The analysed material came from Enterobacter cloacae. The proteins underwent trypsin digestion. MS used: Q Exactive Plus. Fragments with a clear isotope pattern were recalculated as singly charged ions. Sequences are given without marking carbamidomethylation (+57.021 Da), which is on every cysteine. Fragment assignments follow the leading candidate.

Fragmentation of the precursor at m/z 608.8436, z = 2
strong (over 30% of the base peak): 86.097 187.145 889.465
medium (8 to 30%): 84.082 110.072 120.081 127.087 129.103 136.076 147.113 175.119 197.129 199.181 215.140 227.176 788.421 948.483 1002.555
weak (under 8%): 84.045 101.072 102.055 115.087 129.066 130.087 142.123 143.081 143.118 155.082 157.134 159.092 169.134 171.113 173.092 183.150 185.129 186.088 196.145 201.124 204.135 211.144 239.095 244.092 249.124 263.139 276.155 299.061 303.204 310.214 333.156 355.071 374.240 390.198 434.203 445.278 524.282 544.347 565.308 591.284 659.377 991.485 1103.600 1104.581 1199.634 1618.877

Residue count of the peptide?
Residue count: 12.

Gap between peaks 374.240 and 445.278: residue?
A difference of 71.038 is observed; it matches alanine (A), residue mass 71.037.

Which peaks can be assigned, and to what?
m/z 86.097: imm(L/I)
m/z 889.465: y9
m/z 187.145: a2
m/z 1002.555: y10
m/z 215.140: b2
m/z 129.103: y1-H2O
m/z 197.129: b2-H2O
m/z 84.082: imm(K-NH3)
m/z 788.421: y8
m/z 147.113: y1
m/z 1103.600: y11
m/z 101.072: int. AG-CO
m/z 659.377: y7
m/z 143.118: int. VA-CO
m/z 115.087: int. AA-CO
m/z 303.204: y3
m/z 84.045: imm(E-H2O)
m/z 310.214: b3-H2O
m/z 445.278: y5
m/z 544.347: y6
m/z 102.055: imm(E)
m/z 374.240: y4
m/z 171.113: int. VA
m/z 143.081: int. AA
m/z 130.087: y1-NH3
m/z 129.066: int. AG

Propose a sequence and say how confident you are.
ITLTEDVAAGVK
How sure: 0.99
Not ruled out: n/a

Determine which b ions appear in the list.
b2.

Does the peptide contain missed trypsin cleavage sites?
No missed sites.

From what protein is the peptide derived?
Ornithine carbamoyltransferase (argF, A0AB37VJ89), residues 213 to 224 (not unique: other genes encoding it, 2).

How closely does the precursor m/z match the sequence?
m/z (calc) = 608.8428; error = +1.3 ppm.